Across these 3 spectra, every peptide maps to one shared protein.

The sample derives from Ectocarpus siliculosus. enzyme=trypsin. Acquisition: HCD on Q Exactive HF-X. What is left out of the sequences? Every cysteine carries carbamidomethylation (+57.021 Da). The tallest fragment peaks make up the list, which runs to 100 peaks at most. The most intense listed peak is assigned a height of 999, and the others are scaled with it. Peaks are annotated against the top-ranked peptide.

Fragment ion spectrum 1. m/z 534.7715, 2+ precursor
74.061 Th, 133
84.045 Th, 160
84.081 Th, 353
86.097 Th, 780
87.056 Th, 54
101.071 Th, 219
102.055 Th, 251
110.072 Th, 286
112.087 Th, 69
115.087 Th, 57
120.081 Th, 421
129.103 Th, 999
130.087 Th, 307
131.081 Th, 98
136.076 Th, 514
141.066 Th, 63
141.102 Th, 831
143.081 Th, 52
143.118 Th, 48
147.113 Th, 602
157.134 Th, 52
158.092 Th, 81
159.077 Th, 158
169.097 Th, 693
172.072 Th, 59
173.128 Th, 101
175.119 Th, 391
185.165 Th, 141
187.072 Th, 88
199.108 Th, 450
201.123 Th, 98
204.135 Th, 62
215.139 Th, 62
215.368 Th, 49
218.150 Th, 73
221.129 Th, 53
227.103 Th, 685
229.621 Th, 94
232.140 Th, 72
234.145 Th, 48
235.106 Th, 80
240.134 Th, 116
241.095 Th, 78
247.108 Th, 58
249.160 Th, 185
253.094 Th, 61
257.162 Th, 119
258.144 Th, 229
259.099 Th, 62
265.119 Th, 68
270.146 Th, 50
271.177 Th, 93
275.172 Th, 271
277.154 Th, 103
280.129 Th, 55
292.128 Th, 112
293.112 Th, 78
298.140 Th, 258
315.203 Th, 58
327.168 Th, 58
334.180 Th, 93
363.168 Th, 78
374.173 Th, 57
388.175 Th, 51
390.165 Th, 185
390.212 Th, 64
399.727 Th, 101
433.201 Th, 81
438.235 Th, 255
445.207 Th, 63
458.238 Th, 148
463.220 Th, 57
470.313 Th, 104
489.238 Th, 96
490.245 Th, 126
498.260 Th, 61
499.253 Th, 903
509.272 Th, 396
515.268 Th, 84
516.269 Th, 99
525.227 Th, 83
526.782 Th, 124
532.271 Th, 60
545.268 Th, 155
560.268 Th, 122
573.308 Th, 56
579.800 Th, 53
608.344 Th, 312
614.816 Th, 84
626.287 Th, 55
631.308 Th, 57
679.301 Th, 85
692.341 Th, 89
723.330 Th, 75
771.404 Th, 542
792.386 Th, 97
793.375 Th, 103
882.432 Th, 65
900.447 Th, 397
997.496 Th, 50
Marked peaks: 147.113: y(1), 275.172: y(2), 438.235: y(3), 509.272: y(4), 608.344: y(5), 771.404: y(6), 900.447: y(7), 997.496: y(8), 499.253: y(8)^2, 169.097: b(2), 298.140: b(3), 560.268: b(5), 631.308: b(6), 129.103: y(1)-H2O, 130.087: y(1)-NH3, 257.162: y(2)-H2O, 258.144: y(2)-NH3, 882.432: y(7)-H2O, 490.245: y(8)-H2O^2, 280.129: b(3)-H2O, 141.102: a(2), 270.146: a(3), 363.168: internal-AYQ, 390.165: internal-PEY, 463.220: internal-EYVA, 489.238: internal-PEYV, 723.330: internal-PEYVAY, 84.045: imm E-H2O, 84.081: imm K-NH3, 101.071: imm Q, 102.055: imm E, 136.076: imm Y
Peptide candidates:
1) APEYVAYQK (prob. 99%)

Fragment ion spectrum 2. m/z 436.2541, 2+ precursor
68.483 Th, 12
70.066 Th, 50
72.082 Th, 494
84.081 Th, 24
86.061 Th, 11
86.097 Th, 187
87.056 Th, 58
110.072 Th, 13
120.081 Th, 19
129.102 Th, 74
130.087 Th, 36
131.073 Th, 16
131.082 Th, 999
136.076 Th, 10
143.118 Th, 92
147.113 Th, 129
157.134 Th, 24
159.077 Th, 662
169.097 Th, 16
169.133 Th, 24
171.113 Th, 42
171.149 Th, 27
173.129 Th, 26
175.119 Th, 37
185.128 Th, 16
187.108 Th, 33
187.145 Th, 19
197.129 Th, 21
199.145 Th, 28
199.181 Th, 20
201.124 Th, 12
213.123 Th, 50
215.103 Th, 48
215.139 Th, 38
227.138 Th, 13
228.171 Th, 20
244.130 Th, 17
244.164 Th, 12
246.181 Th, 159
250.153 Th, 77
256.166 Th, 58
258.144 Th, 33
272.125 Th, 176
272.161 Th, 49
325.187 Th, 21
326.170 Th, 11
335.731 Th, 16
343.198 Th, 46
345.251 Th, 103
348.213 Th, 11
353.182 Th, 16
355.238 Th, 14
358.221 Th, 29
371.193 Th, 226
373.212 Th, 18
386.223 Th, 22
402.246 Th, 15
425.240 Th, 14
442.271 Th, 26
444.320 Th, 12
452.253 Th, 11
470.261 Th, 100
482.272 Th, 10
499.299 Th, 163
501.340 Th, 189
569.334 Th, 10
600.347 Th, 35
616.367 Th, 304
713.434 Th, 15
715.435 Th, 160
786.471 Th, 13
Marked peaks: 175.119: y(1), 402.246: y(4), 499.299: y(5), 250.153: y(5)^2, 600.347: y(6), 713.434: y(7), 159.077: b(2), 272.161: b(3), 373.212: b(4), 470.261: b(5), 482.272: y(5)-NH3, 348.213: y(7)-H2O^2, 452.253: b(5)-H2O, 131.082: a(2), 244.164: a(3), 143.118: internal-GI-CO, 157.134: internal-AL-CO, 171.113: internal-GI, 185.128: internal-AL, 187.145: internal-LT-CO, 197.129: internal-LT-H2O, 215.139: internal-LT, 325.187: internal-PGGI, 70.066: imm P, 86.097: imm L/I
Peptide candidates:
1) SALTPGGIR (prob. 95%)

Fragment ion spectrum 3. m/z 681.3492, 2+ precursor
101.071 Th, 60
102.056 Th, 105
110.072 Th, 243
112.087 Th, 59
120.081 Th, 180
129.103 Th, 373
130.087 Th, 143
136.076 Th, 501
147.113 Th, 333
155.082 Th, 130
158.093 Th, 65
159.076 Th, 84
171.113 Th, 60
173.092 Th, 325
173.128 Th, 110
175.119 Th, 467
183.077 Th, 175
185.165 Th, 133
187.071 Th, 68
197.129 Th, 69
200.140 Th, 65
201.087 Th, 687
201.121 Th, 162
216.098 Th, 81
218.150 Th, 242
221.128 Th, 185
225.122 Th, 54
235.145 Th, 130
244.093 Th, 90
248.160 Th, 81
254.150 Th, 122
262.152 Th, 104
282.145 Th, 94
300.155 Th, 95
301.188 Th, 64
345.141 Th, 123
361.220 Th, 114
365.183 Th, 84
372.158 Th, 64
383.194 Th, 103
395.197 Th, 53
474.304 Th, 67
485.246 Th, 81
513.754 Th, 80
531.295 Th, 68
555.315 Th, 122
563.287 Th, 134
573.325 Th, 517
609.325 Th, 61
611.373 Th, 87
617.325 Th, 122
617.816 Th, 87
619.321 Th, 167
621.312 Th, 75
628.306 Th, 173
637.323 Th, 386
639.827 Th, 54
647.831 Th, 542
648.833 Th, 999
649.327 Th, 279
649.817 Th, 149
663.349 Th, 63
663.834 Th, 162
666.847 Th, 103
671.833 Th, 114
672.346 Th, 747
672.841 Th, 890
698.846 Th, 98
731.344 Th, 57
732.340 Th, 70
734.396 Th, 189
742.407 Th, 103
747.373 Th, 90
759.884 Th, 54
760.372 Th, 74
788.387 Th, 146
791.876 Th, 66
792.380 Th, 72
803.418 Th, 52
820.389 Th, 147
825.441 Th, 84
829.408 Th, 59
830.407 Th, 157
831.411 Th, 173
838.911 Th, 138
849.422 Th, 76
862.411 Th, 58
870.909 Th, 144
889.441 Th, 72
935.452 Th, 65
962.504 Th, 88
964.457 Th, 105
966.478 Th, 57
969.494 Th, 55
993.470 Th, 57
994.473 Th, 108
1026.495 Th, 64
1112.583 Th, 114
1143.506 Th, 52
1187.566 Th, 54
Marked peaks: 175.119: y(1), 621.312: y(5), 734.396: y(6), 849.422: y(7), 964.457: y(8), 617.325: y(10)^2, 628.306: b(5), 969.494: b(8), 485.246: b(8)^2, 1187.566: b(10), 158.093: y(1)-NH3, 831.411: y(7)-H2O, 225.122: b(2)-NH3, 101.071: a(1), 672.346: precursor-H2O^2, 672.841: precursor-NH3^2, 112.087: imm R-NH3, 120.081: imm F
Peptide candidates:
1) QLRDDINNFAR (prob. 99%)
Apparently also in the isolation window: EAVTGGEVGDVHM(+15.99)MHIVSR (3+, m/z 680.66): 201.087: b(2), 262.152: y(2), 300.155: b(3), 361.220: y(3), 474.304: y(4), 742.407: y(6), 889.441: y(7), 1026.495: y(8)

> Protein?
Serine hydroxymethyltransferase (SHMT2, D8LUA3).

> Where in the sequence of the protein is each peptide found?
APEYVAYQK (323-331), SALTPGGIR (397-405), QLRDDINNFAR (464-474).

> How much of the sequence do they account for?
Coverage = 29/491 residues = 6%.